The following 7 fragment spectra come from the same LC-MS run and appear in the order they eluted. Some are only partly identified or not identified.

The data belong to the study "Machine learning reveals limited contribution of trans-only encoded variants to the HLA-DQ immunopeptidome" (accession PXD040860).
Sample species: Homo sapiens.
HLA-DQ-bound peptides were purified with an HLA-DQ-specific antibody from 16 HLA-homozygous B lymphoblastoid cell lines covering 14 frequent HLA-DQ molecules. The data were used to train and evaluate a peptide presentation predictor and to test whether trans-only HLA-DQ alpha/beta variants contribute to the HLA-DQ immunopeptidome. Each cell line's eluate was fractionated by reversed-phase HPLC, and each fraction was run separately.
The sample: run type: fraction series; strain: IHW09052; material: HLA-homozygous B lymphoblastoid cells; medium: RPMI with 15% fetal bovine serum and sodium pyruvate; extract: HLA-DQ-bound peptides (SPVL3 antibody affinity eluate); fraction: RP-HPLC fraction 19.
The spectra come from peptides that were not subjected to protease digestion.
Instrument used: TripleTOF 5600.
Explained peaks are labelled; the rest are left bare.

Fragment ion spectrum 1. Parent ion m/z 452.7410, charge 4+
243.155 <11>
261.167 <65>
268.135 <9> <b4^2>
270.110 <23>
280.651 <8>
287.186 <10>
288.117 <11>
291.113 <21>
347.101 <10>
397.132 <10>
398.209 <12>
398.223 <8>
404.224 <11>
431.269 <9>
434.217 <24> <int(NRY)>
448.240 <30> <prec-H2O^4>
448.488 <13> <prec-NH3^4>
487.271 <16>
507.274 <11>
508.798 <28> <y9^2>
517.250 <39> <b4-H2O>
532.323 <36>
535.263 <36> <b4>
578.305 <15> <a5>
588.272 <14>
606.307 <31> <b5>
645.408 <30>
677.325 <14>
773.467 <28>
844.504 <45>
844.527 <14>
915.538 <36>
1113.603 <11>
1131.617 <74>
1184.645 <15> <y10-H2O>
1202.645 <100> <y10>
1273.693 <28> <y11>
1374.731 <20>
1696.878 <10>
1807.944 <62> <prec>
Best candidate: TNRYAWQKNVNLSLT
Certainty: toss-up, 60%

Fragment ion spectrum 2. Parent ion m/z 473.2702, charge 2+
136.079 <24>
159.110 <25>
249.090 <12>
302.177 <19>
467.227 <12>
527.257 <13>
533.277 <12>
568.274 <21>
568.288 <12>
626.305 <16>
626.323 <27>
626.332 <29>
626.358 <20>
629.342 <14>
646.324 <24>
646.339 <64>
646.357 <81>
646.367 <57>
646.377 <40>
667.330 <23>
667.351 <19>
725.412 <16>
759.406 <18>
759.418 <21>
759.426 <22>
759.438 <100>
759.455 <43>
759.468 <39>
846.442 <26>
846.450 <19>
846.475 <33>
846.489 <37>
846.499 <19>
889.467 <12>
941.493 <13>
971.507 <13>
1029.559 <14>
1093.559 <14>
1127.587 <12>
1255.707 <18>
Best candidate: no peptide assigned

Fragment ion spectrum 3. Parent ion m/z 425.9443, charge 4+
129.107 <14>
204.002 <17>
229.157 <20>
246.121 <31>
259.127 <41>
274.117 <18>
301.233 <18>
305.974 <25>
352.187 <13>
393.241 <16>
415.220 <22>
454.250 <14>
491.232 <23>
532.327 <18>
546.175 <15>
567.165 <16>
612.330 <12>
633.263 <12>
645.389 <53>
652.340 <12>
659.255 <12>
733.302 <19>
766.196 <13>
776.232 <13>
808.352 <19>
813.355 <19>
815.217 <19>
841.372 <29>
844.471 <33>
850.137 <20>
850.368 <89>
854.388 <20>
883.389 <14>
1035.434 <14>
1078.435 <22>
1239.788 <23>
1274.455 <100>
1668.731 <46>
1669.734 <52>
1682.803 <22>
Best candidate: unknown

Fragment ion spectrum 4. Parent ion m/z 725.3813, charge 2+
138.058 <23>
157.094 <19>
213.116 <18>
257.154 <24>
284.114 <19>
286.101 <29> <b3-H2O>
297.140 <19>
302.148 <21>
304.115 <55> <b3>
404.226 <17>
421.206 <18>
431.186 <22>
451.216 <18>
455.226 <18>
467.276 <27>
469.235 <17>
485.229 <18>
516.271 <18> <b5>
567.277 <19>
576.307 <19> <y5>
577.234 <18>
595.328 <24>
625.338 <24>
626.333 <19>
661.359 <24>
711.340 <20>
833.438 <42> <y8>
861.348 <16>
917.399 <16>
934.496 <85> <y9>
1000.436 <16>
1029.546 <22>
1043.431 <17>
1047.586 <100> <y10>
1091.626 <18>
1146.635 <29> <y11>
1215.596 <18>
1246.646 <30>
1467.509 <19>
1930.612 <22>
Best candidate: TSDVITGSIQVSSR
Certainty: very likely, 90%

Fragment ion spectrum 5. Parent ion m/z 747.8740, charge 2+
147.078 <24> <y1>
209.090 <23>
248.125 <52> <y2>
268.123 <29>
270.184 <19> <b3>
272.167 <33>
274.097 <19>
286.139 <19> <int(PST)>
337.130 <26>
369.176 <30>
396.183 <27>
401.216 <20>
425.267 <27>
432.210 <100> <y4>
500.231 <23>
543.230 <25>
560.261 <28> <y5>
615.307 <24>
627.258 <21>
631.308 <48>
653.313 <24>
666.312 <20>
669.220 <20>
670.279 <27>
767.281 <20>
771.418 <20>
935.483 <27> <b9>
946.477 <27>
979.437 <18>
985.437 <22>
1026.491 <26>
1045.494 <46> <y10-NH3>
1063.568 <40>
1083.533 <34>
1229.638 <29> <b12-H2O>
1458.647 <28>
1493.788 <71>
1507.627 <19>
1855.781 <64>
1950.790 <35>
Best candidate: VGIYSSSLQQPSTQ
Certainty: very likely, 90%

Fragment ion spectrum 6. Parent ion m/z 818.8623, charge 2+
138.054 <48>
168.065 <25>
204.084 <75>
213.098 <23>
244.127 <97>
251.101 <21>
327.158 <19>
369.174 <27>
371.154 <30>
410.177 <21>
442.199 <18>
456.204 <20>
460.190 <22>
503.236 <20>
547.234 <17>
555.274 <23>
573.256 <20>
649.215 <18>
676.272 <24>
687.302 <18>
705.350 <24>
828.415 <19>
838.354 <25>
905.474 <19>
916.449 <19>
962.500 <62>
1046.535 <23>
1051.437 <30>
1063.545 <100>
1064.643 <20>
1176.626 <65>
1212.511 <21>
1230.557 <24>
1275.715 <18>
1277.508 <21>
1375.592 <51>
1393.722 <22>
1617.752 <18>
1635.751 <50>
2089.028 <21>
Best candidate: unknown

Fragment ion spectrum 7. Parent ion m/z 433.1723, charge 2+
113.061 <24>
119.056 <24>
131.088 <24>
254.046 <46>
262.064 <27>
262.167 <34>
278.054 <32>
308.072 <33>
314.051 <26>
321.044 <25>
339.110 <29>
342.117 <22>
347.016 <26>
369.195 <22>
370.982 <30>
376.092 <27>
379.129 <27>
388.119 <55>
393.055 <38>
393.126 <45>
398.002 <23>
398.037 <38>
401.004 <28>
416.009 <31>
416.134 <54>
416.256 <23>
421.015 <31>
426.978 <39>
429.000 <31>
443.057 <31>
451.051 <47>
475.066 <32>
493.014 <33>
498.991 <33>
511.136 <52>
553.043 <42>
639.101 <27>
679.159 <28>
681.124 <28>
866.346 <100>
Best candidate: unassigned